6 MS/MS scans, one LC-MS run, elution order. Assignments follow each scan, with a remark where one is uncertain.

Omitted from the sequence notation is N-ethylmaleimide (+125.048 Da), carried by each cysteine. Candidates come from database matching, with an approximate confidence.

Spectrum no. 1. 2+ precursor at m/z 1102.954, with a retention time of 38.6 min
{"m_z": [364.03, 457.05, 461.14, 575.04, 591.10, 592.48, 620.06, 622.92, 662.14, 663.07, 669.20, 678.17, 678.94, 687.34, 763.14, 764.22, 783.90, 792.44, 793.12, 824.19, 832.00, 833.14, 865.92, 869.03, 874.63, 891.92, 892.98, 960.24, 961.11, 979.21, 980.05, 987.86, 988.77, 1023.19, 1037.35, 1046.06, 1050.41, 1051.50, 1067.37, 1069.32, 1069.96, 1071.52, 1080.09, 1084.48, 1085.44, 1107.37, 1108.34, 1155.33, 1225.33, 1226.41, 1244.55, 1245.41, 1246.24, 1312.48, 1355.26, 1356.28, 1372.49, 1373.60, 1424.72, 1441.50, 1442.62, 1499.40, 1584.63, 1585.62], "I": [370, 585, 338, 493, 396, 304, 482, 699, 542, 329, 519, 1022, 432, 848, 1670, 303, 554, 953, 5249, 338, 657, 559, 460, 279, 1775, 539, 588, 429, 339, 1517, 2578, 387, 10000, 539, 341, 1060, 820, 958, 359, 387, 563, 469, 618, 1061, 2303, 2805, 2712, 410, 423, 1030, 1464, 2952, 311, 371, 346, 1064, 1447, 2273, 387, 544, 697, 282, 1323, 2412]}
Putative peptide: IDCYPDQHGASETSCTAR isolated at M+1 98%
Modifications: only the fixed ones
Fragment assignments:
  988.77 y16++
  793.12 y14++
  1107.37 y10+
  874.63 y15++
  763.14 y6+
  979.21 y8+ or y16-H2O++
  1244.55 y11+
  1372.49 y12+
  1584.63 y14+
  1046.06 y17++
  1226.41 y11-H2O+
  1050.41 y9+
  622.92 y11++
  457.05 b3+
  1441.50 b12+
  662.14 y5+
  575.04 y4+
  620.06 b4+
  960.24 b7+
  1225.33 b10+
  1069.32 a8+
  1312.48 b11+
  764.22 y6+ 13C

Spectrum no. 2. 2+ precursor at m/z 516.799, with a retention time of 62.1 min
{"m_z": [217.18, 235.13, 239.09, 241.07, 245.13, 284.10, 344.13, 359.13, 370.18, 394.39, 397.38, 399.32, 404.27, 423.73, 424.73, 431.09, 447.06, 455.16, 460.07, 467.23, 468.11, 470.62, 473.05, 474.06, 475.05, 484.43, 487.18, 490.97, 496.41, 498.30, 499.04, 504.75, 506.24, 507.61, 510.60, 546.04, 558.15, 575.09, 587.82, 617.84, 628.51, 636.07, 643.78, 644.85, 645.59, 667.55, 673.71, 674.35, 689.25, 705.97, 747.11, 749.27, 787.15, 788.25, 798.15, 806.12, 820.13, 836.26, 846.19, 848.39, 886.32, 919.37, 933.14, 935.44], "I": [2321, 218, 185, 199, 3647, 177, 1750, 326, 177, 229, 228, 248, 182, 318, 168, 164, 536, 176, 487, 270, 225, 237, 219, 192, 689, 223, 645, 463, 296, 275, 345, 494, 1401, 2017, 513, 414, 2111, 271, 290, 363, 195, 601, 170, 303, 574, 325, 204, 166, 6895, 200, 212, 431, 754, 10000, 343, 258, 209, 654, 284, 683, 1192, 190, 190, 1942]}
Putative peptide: PFVMAQLVK 99%
Modifications: none
Fragment assignments:
  788.25 y7+
  689.25 y6+
  245.13 b2+
  217.18 a2+
  558.15 y5+
  507.61 precursor-H2O++
  935.44 y8+
  344.13 b3+
  886.32 b8+
  787.15 b7+
  475.05 b4+
  487.18 y4+
  546.04 b5+
  359.13 y3+

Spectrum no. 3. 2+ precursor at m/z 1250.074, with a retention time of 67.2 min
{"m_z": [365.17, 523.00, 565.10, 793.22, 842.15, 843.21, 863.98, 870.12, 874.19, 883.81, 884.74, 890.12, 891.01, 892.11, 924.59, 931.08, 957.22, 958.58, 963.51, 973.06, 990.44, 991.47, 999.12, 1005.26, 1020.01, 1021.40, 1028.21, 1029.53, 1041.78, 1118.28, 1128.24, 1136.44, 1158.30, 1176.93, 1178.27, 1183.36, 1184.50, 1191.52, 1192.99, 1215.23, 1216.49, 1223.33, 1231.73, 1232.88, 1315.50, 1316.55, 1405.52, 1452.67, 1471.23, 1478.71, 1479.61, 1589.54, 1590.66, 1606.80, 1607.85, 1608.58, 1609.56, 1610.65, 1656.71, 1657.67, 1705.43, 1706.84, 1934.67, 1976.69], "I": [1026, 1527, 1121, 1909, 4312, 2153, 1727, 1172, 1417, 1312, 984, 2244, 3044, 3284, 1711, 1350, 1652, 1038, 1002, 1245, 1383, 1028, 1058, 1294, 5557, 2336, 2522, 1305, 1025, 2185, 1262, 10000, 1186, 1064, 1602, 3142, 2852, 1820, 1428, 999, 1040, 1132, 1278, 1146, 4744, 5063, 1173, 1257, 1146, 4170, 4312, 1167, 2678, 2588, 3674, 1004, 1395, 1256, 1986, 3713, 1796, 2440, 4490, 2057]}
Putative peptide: NIHEACVQYGTEADGYVN(+0.98)YVK 60% or NIHEACVQ(+0.98)YGTEADGYVNYVK 25%
Fragment assignments, assuming the first:
  1136.44 y19++
  1316.55 y12+
  1934.67 y16+
  1479.61 y13+
  1607.85 y14+
  892.11 b7+
  1183.36 b9+
  1184.50 b9+ 13C
  1590.66 y14-NH3+
  1706.84 y15+
  1656.71 b14+
  793.22 b6+
  1192.99 y20++
  874.19 b7-H2O+
  1029.53 y9+
  1158.30 y10+
  1589.54 y14-H2O+
  1223.33 b10-NH3+
  565.10 b5+
  1176.93 b20++
  958.58 y8+
  365.17 b3+

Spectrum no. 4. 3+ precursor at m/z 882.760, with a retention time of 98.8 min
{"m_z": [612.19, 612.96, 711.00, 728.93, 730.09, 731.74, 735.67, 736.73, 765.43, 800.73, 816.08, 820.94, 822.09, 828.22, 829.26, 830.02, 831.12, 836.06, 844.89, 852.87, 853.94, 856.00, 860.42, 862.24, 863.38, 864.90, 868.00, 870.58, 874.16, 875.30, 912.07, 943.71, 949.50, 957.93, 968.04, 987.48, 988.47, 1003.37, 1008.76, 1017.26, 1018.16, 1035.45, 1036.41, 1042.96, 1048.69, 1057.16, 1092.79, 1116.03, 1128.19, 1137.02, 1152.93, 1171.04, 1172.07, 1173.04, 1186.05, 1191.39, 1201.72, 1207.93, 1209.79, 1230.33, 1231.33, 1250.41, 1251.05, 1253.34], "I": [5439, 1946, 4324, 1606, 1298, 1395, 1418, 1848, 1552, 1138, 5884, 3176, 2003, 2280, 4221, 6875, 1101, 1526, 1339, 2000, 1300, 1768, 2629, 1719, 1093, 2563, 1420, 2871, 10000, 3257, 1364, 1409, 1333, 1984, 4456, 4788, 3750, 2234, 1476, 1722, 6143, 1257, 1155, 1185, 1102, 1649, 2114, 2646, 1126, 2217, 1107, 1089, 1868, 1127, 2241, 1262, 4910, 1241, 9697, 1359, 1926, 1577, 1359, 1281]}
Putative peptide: FQSFNERDEVYGWIYVPAAEPK isolated at M+1 90%
Modifications: none
Fragment assignments:
  874.16 y8+
  830.02 b13++
  612.19 y6+
  1201.72 b20++
  987.48 y9+
  968.04 b15++
  711.00 y7+
  988.47 y9+ 13C
  875.30 y8+ 13C
  1137.02 b19++
  736.73 b12++
  1017.26 b16++
  1230.33 y11+

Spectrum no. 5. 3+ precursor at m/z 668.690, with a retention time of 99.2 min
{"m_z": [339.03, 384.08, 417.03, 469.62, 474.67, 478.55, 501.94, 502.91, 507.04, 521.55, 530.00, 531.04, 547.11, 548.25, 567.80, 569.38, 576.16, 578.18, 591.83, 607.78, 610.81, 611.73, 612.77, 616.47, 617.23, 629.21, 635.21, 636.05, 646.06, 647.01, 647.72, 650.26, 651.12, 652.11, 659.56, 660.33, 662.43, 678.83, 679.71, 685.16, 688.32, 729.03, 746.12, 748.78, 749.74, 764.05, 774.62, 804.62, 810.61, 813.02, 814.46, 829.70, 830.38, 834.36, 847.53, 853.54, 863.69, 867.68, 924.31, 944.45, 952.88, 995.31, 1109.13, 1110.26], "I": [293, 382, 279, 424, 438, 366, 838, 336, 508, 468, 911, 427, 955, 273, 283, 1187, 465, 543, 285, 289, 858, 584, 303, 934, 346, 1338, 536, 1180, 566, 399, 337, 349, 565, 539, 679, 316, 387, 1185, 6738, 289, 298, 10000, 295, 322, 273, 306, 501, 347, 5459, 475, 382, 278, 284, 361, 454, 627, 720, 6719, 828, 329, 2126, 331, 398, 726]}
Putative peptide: VGLNYVSCSPFRVPIAR isolated at M+1 99%
Modifications: only the fixed ones
Fragment assignments:
  729.03 y12++
  679.71 y11++
  867.68 y14++
  810.61 y13++
  952.88 y16++
  629.21 b6-NH3+
  636.05 y10++
  547.11 b5+
  616.47 y15+++
  924.31 y15++
  384.08 b4+
  548.25 b5+ 13C

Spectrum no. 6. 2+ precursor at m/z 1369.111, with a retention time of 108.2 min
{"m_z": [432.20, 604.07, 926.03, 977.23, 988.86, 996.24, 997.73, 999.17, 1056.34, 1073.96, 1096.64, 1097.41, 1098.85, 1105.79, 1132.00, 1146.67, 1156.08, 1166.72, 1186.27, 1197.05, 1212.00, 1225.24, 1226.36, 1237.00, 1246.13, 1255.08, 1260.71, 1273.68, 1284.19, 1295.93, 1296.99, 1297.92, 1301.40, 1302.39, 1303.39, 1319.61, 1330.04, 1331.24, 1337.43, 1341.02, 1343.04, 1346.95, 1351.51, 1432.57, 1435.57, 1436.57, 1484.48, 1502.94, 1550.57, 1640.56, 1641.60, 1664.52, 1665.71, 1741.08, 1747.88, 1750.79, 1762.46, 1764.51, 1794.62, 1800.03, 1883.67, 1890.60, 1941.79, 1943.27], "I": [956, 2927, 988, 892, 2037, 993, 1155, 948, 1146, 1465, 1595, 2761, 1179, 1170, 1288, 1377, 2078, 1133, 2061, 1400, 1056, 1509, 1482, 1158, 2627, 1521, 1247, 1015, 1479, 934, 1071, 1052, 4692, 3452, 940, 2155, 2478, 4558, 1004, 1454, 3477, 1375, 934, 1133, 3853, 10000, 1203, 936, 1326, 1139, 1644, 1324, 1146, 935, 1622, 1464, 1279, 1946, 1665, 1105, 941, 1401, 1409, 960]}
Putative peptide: NNDTVHDFENDPIETYIDGDWVK isolated at M+1 70% or NNDTVHDFEN(+0.98)DPIETYIDGDWVK 25%
Deamidation and a 13C precursor both add about 1 Da.
Fragment assignments, assuming the first:
  1301.40 b11+
  1435.57 y12+
  1302.39 b11+ 13C
  604.07 y5+
  1186.27 b10+
  1225.24 y10+
  1284.19 b11-NH3+
  1197.05 y20++
  1146.67 y19++
  1550.57 y13+
  1664.52 y14+
  1665.71 y14+ 13C
  1640.56 b14+
  926.03 b8-NH3+
  432.20 y3+
  977.23 y8-H2O+

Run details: For digestion, trypsin was used. Fragmentation: CID; instrument: Orbitrap Fusion Lumos. Fragments were measured at unit resolution, so match them within 0.5 m/z.